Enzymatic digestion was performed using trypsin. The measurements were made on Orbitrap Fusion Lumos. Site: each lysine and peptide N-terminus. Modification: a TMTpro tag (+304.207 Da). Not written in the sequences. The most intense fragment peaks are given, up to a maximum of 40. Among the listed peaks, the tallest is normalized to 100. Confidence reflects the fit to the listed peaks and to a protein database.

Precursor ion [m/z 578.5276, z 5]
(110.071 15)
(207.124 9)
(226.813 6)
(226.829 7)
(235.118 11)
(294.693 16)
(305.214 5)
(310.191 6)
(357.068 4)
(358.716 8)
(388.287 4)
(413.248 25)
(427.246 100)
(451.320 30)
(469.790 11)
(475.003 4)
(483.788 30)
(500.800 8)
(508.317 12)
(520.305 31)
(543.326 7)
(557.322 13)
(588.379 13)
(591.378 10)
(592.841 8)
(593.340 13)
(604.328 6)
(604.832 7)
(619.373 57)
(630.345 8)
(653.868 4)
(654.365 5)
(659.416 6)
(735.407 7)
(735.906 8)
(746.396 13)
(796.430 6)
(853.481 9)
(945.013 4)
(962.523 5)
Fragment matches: 451.320 y1; 588.379 y2; 294.693 y2^2; 659.416 y3; 500.800 y6^2; 593.340 y8^2; 796.430 y12^2; 520.305 b2; 619.373 b3; 853.481 b5; 427.246 b5^2; 483.788 b6^2; 557.322 b7^2; 592.841 b8^2; 746.396 b11^2; 945.013 b15^2; 591.378 a3; 207.124 internal-PH-28; 235.118 internal-PH; 110.071 immonium H; 305.214 cleaved tag
Peptide matches:
  TNVPHIFAIGDIVGQPMLAHK with a sodium ion in place of a proton (+21.982 Da); the site is not settled [highly likely]